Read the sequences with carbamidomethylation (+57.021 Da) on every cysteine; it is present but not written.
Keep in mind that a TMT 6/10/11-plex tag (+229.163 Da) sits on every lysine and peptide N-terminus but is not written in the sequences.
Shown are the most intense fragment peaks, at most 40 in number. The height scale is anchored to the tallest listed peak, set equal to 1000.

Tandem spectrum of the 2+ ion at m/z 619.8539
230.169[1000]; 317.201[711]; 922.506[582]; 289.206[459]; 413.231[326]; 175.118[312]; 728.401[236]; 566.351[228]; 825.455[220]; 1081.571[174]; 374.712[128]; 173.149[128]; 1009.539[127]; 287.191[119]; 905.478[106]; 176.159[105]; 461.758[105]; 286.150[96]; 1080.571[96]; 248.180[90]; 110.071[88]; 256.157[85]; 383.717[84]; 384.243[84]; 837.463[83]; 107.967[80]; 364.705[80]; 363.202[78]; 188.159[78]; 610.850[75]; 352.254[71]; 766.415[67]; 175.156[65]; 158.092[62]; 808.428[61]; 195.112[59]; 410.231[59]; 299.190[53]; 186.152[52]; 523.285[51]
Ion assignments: 175.12 = y1 +R; 728.40 = y7; 364.71 = y7^2+; 825.46 = y8 +P; 413.23 = y8^2+; 922.51 = y9 +P; 461.76 = y9^2+; 317.20 = b1 +S; 837.46 = b7; 158.09 = y1-17; 286.15 = y2-17; 808.43 = y8-17; 905.48 = y9-17; 289.21 = a1; 610.85 = p-18^2+; 195.11 = int(PP); 363.20 = int(PPPA); 523.29 = int(PPASAV); 230.17 = intact tag
Rank 1: SPPPASAVQR - 99%
Molecular formula: C51[13C]4H92N15[15N]O16
Calculated mass: 1237.6982 Da
Precursor error: -4.0 ppm
Intensity explained: 70%
Bond coverage: 5 of 9
Protein match: Nuclear envelope pore membrane protein POM 121 (Pom121, Q8K3Z9)
Residues: 159-168
Protein's organism: Mus musculus
Order not fixed by the main ion series: P4-A7, V8-Q9

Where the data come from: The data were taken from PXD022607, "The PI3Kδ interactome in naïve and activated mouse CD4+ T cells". The analysed material came from Mus musculus. Conditions of this sample: material: CD4+ T cell blasts; extract: streptavidin affinity purification; mixed: p110δ-AviTag vs control pull-down, unstimulated vs TCR-stimulated. Digestion: trypsin. Instrument = Q Exactive Plus; fragmentation = HCD.